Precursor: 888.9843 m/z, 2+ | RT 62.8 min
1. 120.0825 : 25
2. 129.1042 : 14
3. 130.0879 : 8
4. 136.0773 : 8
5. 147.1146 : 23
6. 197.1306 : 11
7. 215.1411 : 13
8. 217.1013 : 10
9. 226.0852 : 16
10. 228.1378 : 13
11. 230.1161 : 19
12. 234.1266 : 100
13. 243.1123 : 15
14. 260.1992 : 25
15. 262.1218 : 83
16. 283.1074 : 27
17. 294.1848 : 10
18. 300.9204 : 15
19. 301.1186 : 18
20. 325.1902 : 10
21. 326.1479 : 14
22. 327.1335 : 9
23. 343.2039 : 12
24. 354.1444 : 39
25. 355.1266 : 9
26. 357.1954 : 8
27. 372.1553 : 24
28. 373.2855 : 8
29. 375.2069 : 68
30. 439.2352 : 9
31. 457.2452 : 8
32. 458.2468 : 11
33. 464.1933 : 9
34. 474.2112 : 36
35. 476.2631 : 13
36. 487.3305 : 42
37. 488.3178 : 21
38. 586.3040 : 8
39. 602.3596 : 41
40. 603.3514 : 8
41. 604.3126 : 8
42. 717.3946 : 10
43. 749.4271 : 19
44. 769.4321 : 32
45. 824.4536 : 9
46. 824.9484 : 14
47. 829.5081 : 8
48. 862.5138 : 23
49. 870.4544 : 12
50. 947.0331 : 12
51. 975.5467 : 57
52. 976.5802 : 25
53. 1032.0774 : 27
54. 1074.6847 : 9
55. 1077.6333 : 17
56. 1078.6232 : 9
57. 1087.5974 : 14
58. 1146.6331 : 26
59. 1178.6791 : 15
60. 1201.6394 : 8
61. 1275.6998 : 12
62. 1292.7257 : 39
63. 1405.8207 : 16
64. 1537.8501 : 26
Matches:
1. ENGAINTTFELVDIIK (0.99)
Monoisotopic mass: 1775.9305 Da
Precursor error: +13.2 ppm
Explained intensity: 33%
Bonds covered: 12 of 15
Protein: Ribosomal RNA small subunit methyltransferase H (rsmH, A0AB35FYY2)
Position in protein: 175-190
Order not fixed by the main ion series: N2-G3, E10-V12
Assigned peaks:
* 147.1146 = y1 +K
* 260.1992 = y2 +I
* 373.2855 = y3 +I
* 488.3178 = y4 +D
* 829.5081 = y7 +ELV
* 976.5802 = y8 +F
* 1077.6333 = y9 +T
* 1178.6791 = y10 +T
* 1292.7257 = y11 +N
* 1405.8207 = y12 +I
* 824.4536 = y15^2+ +NGA
* 301.1186 = b3 +ENG
* 372.1553 = b4 +A
* 129.1042 = y1-H2O
* 130.0879 = y1-NH3
* 1275.6998 = y11-NH3
* 226.0852 = b2-H2O
* 283.1074 = b3-H2O
* 354.1444 = b4-H2O
* 355.1266 = b4-NH3
* 243.1123 = internal NGA
* 120.0825 = imm(F)
* 824.9484 = y15^2+ isotope

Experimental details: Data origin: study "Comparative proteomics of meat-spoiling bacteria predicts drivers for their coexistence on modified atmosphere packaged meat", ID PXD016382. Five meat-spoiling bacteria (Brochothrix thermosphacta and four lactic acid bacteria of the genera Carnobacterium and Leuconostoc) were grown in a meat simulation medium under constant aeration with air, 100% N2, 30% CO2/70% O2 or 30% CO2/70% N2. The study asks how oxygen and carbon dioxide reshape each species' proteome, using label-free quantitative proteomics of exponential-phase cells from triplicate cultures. Conditions of this sample: material: bacterial cells; medium: meat simulation medium; time: exponential growth phase. enzyme=trypsin. How were the spectra acquired? On Q Exactive HF-X, using HCD.